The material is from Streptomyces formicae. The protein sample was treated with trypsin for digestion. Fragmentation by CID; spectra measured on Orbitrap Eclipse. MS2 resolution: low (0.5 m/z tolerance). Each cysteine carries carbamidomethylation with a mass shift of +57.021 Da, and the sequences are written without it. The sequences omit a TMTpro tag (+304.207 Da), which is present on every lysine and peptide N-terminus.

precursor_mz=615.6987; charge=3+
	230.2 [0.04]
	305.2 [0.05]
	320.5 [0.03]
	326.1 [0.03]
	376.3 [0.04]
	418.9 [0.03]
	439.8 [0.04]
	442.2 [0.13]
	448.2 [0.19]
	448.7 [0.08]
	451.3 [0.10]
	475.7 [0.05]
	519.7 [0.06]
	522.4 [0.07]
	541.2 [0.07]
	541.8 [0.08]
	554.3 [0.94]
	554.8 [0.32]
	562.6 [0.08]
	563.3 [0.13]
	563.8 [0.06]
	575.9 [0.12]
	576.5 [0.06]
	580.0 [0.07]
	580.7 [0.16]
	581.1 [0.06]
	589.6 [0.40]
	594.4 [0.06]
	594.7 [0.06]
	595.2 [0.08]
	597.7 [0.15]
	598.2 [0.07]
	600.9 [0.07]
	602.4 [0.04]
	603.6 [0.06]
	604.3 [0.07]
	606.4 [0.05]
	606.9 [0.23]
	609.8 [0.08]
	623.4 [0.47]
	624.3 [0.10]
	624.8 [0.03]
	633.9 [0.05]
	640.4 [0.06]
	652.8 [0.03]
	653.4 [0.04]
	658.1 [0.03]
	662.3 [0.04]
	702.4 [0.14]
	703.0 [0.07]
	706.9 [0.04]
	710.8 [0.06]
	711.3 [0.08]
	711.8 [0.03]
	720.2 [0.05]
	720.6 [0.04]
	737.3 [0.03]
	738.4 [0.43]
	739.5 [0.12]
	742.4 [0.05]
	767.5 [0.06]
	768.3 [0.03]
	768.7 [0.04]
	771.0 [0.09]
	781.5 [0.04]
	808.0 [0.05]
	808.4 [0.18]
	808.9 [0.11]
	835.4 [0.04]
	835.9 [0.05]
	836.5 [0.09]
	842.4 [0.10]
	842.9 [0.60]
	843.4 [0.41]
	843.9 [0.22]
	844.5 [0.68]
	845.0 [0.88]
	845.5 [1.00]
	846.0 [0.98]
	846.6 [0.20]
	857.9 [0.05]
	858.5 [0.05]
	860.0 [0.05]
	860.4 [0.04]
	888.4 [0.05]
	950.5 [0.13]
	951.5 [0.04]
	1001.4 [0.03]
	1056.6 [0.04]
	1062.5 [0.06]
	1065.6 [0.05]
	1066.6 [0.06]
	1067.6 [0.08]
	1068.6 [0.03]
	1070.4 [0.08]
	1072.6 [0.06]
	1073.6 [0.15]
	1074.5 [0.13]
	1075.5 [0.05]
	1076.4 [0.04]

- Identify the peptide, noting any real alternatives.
  1) HVVVRPDDTAK - 99%

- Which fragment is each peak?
  442.2 -> b1; 448.2 -> b5^2; 451.3 -> y1; 522.4 -> y2; 541.2 -> b2; 554.8 -> b7^2; 609.8 -> prec-H2O^3; 623.4 -> y3; 624.3 -> y3 isotope; 640.4 -> b3; 702.4 -> y10^2; 738.4 -> y4; 950.5 -> y6; 951.5 -> y6 isotope

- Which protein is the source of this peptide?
  Acetyl-coenzyme A synthetase (KY5_6513, A0A291QII7), residues 146 to 156.

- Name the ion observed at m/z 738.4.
  For m/z 738.4, the assignment is y4: the last 4 residues (DTAK), charge 1+.

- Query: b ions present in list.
  b1, b2, b3, b5 and b7.